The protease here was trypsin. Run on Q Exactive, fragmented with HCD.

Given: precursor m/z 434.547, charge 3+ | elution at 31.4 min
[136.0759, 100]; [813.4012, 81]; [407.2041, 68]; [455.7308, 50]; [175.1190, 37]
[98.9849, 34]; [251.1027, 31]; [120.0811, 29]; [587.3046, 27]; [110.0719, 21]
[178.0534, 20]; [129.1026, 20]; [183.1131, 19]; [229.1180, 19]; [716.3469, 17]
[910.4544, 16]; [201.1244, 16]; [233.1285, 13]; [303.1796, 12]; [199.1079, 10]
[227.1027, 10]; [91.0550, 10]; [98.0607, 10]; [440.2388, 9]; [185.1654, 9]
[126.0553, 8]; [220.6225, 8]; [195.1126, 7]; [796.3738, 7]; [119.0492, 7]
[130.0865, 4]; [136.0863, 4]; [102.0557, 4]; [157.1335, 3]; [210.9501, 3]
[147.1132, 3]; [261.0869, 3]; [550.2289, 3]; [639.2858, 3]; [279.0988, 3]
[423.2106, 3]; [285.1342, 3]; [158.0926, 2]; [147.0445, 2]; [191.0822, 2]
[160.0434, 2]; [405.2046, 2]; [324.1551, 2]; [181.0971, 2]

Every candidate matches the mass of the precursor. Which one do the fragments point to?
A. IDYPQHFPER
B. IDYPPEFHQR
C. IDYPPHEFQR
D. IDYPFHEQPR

Candidate B.

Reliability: very strong
Ion assignments: 136.0759 = Y immonium, 813.4012 = y6, 407.2041 = y6++, 455.7308 = y7++, 175.1190 = y1, 251.1027 = internal DY-CO, 120.0811 = F immonium, 587.3046 = y4, 110.0719 = H immonium, 229.1180 = b2, 716.3469 = y5, 910.4544 = y7, 201.1244 = a2, 303.1796 = y2, 199.1079 = internal PE-CO, 227.1027 = internal PE, 440.2388 = y3, 220.6225 = y3++, 195.1126 = internal PP, 796.3738 = y6-NH3, 102.0557 = E immonium, 639.2858 = internal PEFHQ, 279.0988 = internal DY, 423.2106 = y3-NH3, 285.1342 = internal FH, 158.0926 = y1-NH3, 324.1551 = internal PPE